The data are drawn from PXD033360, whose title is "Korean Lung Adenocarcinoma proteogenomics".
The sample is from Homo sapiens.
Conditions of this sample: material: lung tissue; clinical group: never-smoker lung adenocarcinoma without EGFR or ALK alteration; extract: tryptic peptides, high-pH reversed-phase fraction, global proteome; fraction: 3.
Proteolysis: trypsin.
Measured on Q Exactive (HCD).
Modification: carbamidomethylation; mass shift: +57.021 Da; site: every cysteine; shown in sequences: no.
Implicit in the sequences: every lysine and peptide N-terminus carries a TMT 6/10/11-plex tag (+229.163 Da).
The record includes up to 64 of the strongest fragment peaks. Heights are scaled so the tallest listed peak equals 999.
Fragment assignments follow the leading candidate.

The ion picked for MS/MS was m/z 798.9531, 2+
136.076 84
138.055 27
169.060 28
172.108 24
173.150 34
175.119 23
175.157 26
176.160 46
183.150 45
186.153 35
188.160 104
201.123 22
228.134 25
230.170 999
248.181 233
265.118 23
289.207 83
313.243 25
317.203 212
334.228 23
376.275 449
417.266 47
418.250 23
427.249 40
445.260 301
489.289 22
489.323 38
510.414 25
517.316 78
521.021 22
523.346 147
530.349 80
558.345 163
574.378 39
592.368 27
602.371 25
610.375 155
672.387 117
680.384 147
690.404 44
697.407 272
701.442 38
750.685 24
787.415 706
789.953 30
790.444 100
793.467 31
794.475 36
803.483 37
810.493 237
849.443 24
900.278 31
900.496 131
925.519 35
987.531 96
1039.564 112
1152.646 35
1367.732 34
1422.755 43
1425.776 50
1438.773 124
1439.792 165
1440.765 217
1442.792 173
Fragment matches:
* 376.275 = y1 +K
* 523.346 = y2 +F
* 610.375 = y3 +S
* 697.407 = y4 +S
* 810.493 = y5 +I
* 925.519 = y6 +D
* 1039.564 = y7 +N
* 1152.646 = y8 +L
* 317.203 = b1 +S
* 445.260 = b2 +Q
* 558.345 = b3 +L
* 672.387 = b4 +N
* 787.415 = b5 +D
* 900.496 = b6 +I
* 987.531 = b7 +S
* 592.368 = y3-H2O
* 680.384 = y4-NH3
* 793.467 = y5-NH3
* 427.249 = b2-H2O
* 289.207 = a1
* 417.266 = a2
* 530.349 = a3
* 789.953 = prec-H2O 2+
* 790.444 = prec-NH3 2+
* 201.123 = internal IS
* 228.134 = internal LN
* 230.170 = whole tag
Sequences that fit: {"SQLNDISSFK": "99%"}
PTMs: only the fixed ones; Chemical formula: C65[13C]8H119N15[15N]2O22; Error: -0.5 ppm; Share of listed intensity explained: 70%; From protein: DCN1-like protein 5 (DCUN1D5, Q9BTE7); Position in protein: 130-139; Measured neutral mass: 1595.892 Da